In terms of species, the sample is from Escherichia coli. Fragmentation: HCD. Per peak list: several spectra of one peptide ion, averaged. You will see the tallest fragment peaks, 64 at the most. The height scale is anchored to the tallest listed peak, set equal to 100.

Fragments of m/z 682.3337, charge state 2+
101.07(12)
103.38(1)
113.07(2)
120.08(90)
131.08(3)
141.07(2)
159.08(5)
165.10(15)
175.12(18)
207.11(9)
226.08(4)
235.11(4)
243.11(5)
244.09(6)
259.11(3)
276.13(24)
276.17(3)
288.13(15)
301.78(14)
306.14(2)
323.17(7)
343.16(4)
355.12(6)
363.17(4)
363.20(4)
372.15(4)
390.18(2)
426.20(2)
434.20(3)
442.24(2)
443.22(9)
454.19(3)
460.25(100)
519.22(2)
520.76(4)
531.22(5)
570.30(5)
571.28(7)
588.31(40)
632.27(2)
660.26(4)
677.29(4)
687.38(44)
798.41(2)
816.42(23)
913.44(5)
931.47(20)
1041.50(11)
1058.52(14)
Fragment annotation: y1 +R = 175.12, y2 +T = 276.17, y3 +S = 363.20, y4 +P = 460.25, y5 +Q = 588.31, y6 +V = 687.38, y7 +E = 816.42, y9 +QN = 1058.52, b2 +AS = 159.08, b3 +F = 306.14, b4 +Q = 434.20, b6 +NE = 677.29, y4-H2O = 442.24, y4-NH3 = 443.22, y5-H2O = 570.30, y5-NH3 = 571.28, y7-H2O = 798.41, y8-NH3 = 913.44, y9-NH3 = 1041.50, y9-H2O++ = 520.76, b2-H2O = 141.07, b3-H2O = 288.13, b5-NH3 = 531.22, b6-NH3 = 660.26, a2 = 131.08, internal SF-CO = 207.11, internal NE-H2O = 226.08, internal SF = 235.11, internal QN = 243.11, internal NE = 244.09, internal FQ = 276.13, internal NEV = 343.16, internal SFQ = 363.17, internal QNE = 372.15, internal FQN = 390.18, internal FQNE = 519.22, imm. Q = 101.07, imm. F = 120.08
Candidate sequences:
#1 ASFQNEVQPSTR (prob. 99%)
PTMs: none | Chemical formula: C57H90N18O21 | Monoisotopic mass: 1362.6528 Da | Share of listed intensity explained: 87% | Cleavages seen: 10 of 11 | From protein: Tryptophan biosynthesis protein TrpCF (trpC, P00909) | Order not shown by the fragments: A1-S2